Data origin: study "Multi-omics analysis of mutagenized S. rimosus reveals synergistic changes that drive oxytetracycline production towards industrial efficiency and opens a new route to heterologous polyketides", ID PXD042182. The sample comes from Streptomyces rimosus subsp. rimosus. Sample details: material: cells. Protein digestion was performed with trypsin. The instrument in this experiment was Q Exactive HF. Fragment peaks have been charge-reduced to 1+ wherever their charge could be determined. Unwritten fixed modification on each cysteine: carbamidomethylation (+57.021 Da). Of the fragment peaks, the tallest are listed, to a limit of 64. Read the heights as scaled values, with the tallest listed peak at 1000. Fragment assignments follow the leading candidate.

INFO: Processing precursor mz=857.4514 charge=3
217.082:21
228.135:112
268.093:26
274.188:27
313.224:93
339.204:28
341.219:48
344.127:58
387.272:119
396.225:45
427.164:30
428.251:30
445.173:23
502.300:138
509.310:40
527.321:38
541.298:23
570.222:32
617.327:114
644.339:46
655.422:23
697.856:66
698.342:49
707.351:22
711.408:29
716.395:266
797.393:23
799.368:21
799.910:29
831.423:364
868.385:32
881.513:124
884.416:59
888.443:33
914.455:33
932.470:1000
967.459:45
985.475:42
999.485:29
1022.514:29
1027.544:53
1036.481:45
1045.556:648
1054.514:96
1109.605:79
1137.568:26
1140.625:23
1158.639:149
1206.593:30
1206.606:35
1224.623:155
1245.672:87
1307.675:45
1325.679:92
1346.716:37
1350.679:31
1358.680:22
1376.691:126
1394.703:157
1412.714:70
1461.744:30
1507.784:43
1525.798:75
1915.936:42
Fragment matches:
| m/z | ion |
|---|---|
| 217.082 | int. DT |
| 228.135 | b3 |
| 274.188 | y2 |
| 313.224 | a4 |
| 341.219 | b4 |
| 344.127 | int. PMD |
| 387.272 | y3 |
| 428.251 | b5 |
| 445.173 | int. PMDT |
| 502.300 | y4 |
| 509.310 | b6-18 |
| 527.321 | b6 |
| 570.222 | int. PEPMD |
| 617.327 | y5 |
| 697.856 | b14-18^2+ |
| 698.342 | b14-17^2+ |
| 716.395 | y6 |
| 831.423 | y7 |
| 881.513 | b9 |
| 914.455 | y8-18 |
| 932.470 | y8 |
| 1022.514 | y18^2+ |
| 1027.544 | y9-18 |
| 1045.556 | y9 |
| 1109.605 | b11 |
| 1140.625 | y10-18 |
| 1158.639 | y10 |
| 1224.623 | b12 |
| 1245.672 | y11 |
| 1307.675 | b13-18 |
| 1325.679 | b13 |
| 1346.716 | y12 |
| 1394.703 | b14-18 |
| 1412.714 | b14 |
| 1461.744 | y13 |
| 1507.784 | b15-18 |
| 1525.798 | b15 |
| 1915.936 | y17 |
Peptide candidates:
1) GIGLSVKPEPMDTSLITDVDDLVR: 99%
Modifications: none | Molecular formula: C111H188N28O39S | Theoretical neutral mass: 2569.3309 Da | Precursor mass error: +0.6 ppm | Backbone bonds with an ion: 18 of 23 | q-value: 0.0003 | Stretches of unproven order: G1-G3, P8-E9, P10-M11, V23-R24